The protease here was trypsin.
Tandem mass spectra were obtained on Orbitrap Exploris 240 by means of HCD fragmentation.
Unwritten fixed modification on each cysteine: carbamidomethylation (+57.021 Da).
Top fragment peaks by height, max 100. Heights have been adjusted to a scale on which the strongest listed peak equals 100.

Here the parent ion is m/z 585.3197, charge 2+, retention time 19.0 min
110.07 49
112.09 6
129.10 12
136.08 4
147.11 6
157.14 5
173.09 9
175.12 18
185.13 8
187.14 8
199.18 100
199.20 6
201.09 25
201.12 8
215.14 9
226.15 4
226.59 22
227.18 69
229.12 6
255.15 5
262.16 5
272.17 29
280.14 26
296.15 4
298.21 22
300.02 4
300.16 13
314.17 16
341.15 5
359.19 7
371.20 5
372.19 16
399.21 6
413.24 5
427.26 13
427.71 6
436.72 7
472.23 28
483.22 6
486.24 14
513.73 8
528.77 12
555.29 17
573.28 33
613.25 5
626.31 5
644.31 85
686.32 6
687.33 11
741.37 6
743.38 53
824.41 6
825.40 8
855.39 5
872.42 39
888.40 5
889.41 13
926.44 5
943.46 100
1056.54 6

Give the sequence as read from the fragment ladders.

The 2+ precursor at m/z 585.3197 corresponds to a neutral mass of 1168.625 Da.

y ladder (C-terminus first), start = water + proton (19.018):
y1 175.12: +156.10 = R
y3 399.21: +224.09 = a mass that would fit H + S
y4 486.24: +87.03 = S
y5 573.28: +87.04 = S
y6 644.31: +71.03 = A
y7 743.38: +99.07 = V
y8 872.42: +129.04 = E
y9 943.46: +71.04 = A
y10 1056.54: +113.08 = L/I
Last y -> MH+ (whole peptide): 113.09 = L/I

b series from the N-terminal end, starting value H+ (1.007):
b2 227.18: +226.17 = a mass that would fit L/I + L/I
b3 298.21: +71.03 = A
b4 427.26: +129.05 = E

Partial sequence: LLAEVASS[224.09 Da]R. Leu and Ile weigh the same, so both are written L.

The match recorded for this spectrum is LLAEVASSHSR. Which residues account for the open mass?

HS accounts for the 224.09 gap (calc. 224.091).
Total: 1168.620 Da calculated, 1168.625 Da from the precursor.

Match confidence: 99%
Ions assigned: y(9) at 943.46, a(2) at 199.18, y(6) at 644.31, b(2) at 227.18, y(7) at 743.38, immonium H at 110.07, y(8) at 872.42, y(5) at 573.28, y(9)++ at 472.23, AE internal at 201.09, b(3) at 298.21, y(1) at 175.12, LAE internal at 314.17, y(7)++ at 372.19, y(4) at 486.24, b(4) at 427.26, AEV internal at 300.16, y(10)++ at 528.77, AE-CO internal at 173.09, EV-CO internal at 201.12, LA internal at 185.13, y(8)++ at 436.72, y(8)-H2O++ at 427.71, EV internal at 229.12, immonium R-NH3 at 112.09, y(3) at 399.21, y(10) at 1056.54, y(8)-NH3 at 855.39, y(9)-NH3 at 926.44, y(6)-H2O at 626.31, LA-CO internal at 157.14